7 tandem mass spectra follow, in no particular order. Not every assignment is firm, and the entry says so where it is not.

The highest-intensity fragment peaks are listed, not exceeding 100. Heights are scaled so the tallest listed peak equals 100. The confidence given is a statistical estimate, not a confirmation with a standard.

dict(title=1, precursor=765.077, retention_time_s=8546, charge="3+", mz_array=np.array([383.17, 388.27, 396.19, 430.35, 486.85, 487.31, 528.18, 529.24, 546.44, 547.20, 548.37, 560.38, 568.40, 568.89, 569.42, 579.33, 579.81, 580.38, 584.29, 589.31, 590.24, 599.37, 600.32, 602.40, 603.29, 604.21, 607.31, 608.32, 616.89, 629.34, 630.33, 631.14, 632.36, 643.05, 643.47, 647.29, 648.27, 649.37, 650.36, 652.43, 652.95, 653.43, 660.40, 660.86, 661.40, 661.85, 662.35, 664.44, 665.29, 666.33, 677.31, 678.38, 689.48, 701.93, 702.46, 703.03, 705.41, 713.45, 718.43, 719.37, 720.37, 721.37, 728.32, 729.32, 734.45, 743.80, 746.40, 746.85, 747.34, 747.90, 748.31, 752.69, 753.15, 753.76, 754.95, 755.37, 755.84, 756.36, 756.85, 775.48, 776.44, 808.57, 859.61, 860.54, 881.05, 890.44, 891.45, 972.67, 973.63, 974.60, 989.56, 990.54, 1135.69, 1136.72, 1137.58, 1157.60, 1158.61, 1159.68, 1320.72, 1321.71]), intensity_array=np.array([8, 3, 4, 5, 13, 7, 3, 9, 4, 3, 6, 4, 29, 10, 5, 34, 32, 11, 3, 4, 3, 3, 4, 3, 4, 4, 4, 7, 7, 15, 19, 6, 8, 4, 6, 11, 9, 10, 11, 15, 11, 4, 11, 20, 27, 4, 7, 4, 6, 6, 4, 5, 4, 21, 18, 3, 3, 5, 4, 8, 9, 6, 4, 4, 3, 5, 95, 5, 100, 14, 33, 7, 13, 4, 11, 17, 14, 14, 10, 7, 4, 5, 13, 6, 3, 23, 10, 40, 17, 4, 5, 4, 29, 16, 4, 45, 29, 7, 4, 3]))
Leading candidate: [+304.2054]-AIAELGIYPAVDPLDSTSR as its M+1 isotope 75%
Assignments:
560.38 → b3
579.33 → y11^2
660.40 → y6-18
660.86 → y12^2
678.38 → y6
689.48 → b4
701.93 → b11^2
775.48 → y7
776.44 → y7 iso1
859.61 → b6
860.54 → b6 iso1
890.44 → y8
891.45 → y8 iso1
972.67 → b7
973.63 → b7 iso1
989.56 → y9
990.54 → y9 iso1
1135.69 → b8
1136.72 → b8 iso1
1157.60 → y11
1158.61 → y11 iso1
1320.72 → y12
1321.71 → y12 iso1

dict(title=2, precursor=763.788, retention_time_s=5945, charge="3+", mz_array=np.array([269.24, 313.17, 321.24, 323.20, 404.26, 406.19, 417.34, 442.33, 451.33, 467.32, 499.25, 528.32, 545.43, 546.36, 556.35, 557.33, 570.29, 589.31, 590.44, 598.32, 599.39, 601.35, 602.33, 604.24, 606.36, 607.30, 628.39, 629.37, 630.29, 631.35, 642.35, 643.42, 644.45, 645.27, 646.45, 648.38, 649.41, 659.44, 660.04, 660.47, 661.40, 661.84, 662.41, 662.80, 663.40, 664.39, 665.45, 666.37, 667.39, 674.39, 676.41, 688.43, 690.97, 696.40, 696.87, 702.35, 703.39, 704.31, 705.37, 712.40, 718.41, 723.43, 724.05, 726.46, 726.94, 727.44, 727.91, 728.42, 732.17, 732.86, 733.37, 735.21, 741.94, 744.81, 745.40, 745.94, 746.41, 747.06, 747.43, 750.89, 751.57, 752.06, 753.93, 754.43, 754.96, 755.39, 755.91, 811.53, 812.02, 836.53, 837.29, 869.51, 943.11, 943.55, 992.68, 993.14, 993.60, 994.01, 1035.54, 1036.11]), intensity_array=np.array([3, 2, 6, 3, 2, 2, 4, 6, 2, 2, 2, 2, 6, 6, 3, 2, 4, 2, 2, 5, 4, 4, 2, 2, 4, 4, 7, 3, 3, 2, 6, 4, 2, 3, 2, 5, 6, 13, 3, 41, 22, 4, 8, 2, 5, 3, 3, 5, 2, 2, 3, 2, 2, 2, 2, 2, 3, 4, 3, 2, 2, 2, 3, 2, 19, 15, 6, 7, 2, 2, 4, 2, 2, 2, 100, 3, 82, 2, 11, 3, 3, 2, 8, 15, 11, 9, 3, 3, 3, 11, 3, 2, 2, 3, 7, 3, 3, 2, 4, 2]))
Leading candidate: [+304.2054]-VFDGIPPPYDK[+304.2054]K[+304.2054] as its M+1 isotope 80%
Assignments:
404.26 → b1
451.33 → y1
666.37 → b3
667.39 → b3 iso1
723.43 → b4
726.94 → y7^2
836.53 → b5

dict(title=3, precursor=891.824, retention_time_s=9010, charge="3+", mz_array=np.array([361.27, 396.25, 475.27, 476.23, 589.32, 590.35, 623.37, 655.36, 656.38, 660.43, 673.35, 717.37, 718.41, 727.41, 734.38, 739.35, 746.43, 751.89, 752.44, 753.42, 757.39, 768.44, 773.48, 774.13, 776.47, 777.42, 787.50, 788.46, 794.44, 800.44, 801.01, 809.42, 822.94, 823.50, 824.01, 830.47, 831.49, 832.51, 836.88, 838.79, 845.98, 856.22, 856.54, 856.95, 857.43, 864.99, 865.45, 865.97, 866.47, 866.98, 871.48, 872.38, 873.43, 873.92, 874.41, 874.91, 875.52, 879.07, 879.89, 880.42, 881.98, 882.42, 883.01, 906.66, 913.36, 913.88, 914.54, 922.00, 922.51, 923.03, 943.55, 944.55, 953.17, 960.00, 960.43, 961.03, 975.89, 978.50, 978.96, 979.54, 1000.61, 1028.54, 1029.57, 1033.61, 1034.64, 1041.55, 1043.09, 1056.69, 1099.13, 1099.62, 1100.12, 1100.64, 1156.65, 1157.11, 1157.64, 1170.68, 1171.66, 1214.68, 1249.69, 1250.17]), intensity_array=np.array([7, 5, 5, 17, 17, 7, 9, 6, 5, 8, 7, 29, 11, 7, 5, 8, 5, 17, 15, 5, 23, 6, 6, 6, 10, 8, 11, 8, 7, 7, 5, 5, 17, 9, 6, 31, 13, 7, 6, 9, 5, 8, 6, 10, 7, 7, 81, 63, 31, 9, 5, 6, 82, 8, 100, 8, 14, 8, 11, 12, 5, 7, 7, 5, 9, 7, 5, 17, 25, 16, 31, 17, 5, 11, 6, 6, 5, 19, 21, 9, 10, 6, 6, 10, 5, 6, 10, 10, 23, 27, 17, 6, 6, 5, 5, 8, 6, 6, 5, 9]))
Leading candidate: [+304.2054]-NQILNLTTDNANILLQIDN[+0.9840]AR as its M+1 isotope 25% / [+304.2054]-NQILN[+0.9840]LTTDNANILLQIDN[+0.9840]AR 20% / [+304.2054]-NQILNLTTDN[+0.9840]ANILLQIDN[+0.9840]AR 20% / [+304.2054]-NQILNLTTDNAN[+0.9840]ILLQIDN[+0.9840]AR 15%
Assignments for the leading candidate:
361.27 → y3
476.23 → y4
589.32 → y5
590.35 → y5 iso1
660.43 → b3
717.37 → y6
718.41 → y6 iso1
751.89 → b11^2
773.48 → b4
830.47 → y7
831.49 → y7 iso1
865.45 → b13^2
922.51 → b14^2
943.55 → y8
944.55 → y8 iso1
978.50 → b15^2
1000.61 → b6
1033.61 → b16-18^2
1056.69 → y9
1099.62 → b17^2
1156.65 → b18^2
1170.68 → y10
1171.66 → y10 iso1
1250.17 → b20^2

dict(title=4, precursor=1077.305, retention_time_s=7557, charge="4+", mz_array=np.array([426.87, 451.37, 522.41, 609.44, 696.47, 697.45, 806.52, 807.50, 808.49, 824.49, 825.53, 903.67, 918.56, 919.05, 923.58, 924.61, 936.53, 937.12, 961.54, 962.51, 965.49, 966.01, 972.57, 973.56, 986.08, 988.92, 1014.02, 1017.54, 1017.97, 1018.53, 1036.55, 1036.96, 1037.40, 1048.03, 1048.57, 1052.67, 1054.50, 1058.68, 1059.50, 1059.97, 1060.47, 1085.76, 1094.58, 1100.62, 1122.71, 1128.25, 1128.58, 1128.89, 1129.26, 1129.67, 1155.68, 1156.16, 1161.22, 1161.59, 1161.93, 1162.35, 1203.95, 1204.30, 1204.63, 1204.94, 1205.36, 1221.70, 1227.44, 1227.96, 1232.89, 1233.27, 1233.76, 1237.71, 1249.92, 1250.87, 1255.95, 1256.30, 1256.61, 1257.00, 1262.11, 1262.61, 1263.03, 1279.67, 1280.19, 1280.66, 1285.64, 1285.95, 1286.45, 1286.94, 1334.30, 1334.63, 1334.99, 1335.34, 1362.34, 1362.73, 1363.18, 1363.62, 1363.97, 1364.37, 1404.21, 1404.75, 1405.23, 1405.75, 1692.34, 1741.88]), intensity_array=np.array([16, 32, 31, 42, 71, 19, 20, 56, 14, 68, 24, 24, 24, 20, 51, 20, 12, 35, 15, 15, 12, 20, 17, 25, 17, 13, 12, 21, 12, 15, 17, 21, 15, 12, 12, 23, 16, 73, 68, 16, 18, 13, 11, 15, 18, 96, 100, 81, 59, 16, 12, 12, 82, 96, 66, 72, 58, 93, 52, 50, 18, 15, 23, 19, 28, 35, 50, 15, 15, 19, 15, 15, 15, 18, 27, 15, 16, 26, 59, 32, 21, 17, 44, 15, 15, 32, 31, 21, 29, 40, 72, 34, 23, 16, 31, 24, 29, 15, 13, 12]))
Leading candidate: [+304.2054]-K[+304.2054]DIENQYETQITQIEHEVSSSGQEVQSSAK[+304.2054] as its M+1 isotope 25% / [+304.2054]-K[+304.2054]DIENQYETQITQ[+0.9840]IEHEVSSSGQEVQSSAK[+304.2054] 15% / [+304.2054]-K[+304.2054]DIENQYETQITQIEHEVSSSGQ[+0.9840]EVQSSAK[+304.2054] 15% / [+304.2054]-K[+304.2054]DIENQYETQ[+0.9840]ITQIEHEVSSSGQEVQSSAK[+304.2054] 5%
Assignments for the leading candidate:
426.87 → b2^2
451.37 → y1
522.41 → y2
609.44 → y3
696.47 → y4
697.45 → y4 iso1
806.52 → y5-18
824.49 → y5
825.53 → y5 iso1
903.67 → b17^3
923.58 → y6
924.61 → y6 iso1
936.53 → y23^3 or b18^3
986.08 → b11^2
1036.55 → b12^2
1052.67 → y7
1094.58 → b4
1100.62 → b13^2
1128.58 → b24^3
1161.59 → b25^3
1204.30 → b26^3
1221.70 → b15^2
1233.27 → b27^3
1237.71 → y9
1285.95 → b29^3
1692.34 → b24^2

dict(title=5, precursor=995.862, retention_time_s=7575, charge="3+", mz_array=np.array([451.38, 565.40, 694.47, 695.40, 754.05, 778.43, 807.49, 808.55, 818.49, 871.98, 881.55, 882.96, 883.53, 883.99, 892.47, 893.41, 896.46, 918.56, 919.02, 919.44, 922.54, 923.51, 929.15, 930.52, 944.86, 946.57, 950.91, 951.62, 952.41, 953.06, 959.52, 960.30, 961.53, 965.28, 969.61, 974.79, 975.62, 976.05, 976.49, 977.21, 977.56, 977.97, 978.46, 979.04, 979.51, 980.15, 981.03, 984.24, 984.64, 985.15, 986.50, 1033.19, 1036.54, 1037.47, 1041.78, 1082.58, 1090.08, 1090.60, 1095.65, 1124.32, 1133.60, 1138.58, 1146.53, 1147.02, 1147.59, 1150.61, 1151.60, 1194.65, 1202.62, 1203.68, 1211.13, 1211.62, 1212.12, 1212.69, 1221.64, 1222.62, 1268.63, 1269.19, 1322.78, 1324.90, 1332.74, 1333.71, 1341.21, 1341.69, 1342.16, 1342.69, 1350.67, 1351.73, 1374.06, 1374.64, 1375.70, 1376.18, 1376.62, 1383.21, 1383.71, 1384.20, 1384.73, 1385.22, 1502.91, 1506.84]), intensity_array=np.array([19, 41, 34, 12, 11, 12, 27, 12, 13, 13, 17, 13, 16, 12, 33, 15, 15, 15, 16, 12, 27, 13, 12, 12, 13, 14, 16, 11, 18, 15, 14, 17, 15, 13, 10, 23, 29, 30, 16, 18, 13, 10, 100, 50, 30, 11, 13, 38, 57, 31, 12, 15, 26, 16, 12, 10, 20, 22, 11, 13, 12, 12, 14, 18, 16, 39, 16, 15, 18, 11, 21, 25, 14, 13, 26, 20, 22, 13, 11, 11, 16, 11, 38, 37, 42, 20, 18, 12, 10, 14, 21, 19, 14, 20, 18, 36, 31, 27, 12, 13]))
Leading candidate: LASYLDK[+304.2054]VQALEEANNDLENK[+304.2054] 99%
Explained intensity: 28%
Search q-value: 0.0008
Taxon: Homo sapiens
Assignments:
451.38 → y1
565.40 → y2
694.47 → y3
695.40 → y3 iso1
754.05 → b11^2
807.49 → y4
808.55 → y4 iso1
818.49 → b12^2
882.96 → b13^2
896.46 → y13^2
918.56 → b14^2
922.54 → y5
923.51 → y5 iso1
975.62 → b15^2
1036.54 → y6
1037.47 → y6 iso1
1090.08 → b17^2
1095.65 → b7
1133.60 → y7-17
1146.53 → b18^2
1150.61 → y7
1151.60 → y7 iso1
1194.65 → b8
1221.64 → y8
1222.62 → y8 iso1
1322.78 → b9
1350.67 → y9
1351.73 → y9 iso1
1506.84 → b11

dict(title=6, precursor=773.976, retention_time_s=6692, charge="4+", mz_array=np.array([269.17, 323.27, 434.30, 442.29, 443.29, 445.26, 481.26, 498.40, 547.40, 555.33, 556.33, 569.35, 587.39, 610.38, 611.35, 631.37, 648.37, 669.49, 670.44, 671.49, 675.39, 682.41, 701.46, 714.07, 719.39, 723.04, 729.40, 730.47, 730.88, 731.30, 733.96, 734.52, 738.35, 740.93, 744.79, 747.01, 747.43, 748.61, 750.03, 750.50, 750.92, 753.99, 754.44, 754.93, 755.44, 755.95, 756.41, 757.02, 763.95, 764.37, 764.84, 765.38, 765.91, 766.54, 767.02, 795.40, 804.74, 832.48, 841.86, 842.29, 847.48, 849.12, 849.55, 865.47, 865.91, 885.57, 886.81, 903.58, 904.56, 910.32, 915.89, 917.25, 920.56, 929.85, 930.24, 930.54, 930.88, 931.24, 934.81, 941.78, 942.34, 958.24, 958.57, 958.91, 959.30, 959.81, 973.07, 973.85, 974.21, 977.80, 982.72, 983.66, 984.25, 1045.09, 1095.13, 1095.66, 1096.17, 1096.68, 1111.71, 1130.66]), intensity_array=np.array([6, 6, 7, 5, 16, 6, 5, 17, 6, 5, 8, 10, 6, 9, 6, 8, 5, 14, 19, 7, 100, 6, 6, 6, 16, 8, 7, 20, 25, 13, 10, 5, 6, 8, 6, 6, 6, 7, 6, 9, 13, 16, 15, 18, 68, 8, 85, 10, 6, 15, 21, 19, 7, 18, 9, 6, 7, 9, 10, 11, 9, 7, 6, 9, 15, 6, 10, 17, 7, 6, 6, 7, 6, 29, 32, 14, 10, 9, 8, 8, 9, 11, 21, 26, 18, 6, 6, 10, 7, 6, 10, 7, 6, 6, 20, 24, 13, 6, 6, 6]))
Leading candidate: [+304.2054]-EITALAPSTMK[+304.2054]IK[+304.2054]IIAPPER as its M+1 isotope 99%
Explained intensity: 15%
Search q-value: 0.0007
Assignments:
434.30 → b1
498.40 → y4
547.40 → b2
569.35 → y5
648.37 → b3
682.41 → y6
701.46 → b4-18
719.39 → b4
754.44 → y15^3
795.40 → y7
832.48 → b5
885.57 → b6-18
903.58 → b6
904.56 → b6 iso1
930.24 → b18^3
1095.66 → y14^2

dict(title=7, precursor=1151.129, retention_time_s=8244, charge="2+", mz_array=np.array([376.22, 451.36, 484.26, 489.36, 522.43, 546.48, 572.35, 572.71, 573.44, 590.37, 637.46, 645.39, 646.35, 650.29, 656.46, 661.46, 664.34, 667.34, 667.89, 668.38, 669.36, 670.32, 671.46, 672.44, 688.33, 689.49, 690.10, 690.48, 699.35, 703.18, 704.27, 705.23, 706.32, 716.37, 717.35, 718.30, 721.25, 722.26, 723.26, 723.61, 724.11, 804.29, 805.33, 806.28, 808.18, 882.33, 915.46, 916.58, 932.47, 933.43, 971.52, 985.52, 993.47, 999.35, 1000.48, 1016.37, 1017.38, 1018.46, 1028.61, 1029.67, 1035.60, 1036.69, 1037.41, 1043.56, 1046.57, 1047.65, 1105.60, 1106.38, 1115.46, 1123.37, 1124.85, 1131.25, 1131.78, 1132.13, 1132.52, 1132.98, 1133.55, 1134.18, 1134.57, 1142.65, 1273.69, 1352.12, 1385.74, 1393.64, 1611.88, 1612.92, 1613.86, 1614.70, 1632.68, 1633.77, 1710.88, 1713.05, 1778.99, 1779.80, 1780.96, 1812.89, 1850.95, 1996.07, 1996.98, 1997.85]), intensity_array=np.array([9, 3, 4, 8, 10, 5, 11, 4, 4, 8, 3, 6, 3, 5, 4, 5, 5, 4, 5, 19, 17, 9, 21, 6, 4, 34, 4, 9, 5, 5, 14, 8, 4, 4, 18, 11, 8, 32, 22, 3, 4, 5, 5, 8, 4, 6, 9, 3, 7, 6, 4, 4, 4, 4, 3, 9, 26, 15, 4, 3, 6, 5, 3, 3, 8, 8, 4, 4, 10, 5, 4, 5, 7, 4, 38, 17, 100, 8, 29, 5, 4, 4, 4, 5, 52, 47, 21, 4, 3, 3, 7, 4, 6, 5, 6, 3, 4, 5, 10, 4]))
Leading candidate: [+304.2054]-ALTVPELTQQMFDAK[+304.2054] as its M+1 isotope 30% / [+304.2054]-ALTVPELTQ[+0.9840]QMFDAK[+304.2054] 15%
Assignments for the leading candidate:
376.22 → b1
451.36 → y1
489.36 → b2
522.43 → y2
572.35 → b3-18
590.37 → b3
637.46 → y3
661.46 → a4
671.46 → b4-18
672.44 → b4-18 iso1
689.49 → b4
915.46 → y5 or b6
1028.61 → b7
1029.67 → b7 iso1
1043.56 → y6
1611.88 → y11
1612.92 → y11 iso1
1710.88 → y12
1778.99 → b13
1779.80 → b13 iso1

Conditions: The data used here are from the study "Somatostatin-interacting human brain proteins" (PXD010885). The sample material stems from Homo sapiens. Experimental condition: material: brain frontal lobe extract; clinical group: non-dementia postmortem; extract: streptavidin affinity capture eluate with biotinylated somatostatin peptide baits; mixed baits: SST28, SST14, SST14Δ7–10 control. The proteins were cleaved with trypsin. Spectra were recorded on Orbitrap Fusion ETD using CID fragmentation. Low-resolution MS/MS; allow 0.5 m/z on fragment masses.